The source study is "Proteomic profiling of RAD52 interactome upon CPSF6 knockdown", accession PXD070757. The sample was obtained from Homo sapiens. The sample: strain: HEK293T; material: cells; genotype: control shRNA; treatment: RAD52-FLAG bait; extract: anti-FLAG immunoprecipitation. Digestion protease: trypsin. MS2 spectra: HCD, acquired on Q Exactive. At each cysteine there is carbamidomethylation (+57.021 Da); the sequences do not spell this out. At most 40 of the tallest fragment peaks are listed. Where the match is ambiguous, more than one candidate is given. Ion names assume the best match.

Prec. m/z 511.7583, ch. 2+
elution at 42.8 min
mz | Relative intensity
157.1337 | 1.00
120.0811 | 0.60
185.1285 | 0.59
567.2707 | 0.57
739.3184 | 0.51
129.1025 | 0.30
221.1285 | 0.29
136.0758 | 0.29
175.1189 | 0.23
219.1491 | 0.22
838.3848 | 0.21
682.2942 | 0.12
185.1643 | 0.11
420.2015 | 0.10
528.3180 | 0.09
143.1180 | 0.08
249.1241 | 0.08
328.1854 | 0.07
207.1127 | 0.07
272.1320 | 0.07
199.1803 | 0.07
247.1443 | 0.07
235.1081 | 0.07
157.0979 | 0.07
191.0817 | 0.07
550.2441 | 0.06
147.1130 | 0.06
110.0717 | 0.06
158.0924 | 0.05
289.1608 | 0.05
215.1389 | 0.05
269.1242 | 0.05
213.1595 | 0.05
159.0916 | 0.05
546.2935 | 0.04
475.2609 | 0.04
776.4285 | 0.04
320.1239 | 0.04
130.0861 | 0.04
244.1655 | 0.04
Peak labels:
mz,ion
175.12,y_1
289.16,y_2
420.20,y_3
567.27,y_4
682.29,y_5
739.32,y_6
838.38,y_7
185.13,b_2
158.09,y_1-NH3
272.13,y_2-NH3
550.24,y_4-NH3
157.13,a_2
129.10,int. VG-CO
157.10,int. VG
185.16,int. LV-CO
213.16,int. LV
320.12,int. GDF
120.08,F immonium
Proposed sequence: ALVGDFMNR [99%]
Modified residues: none
Formula: C44H71N13O13S
Mass error: +0.5 ppm
Bonds covered: 7 of 8
Observed mass: 1021.502 Da
Stretches of unproven order: A1-L2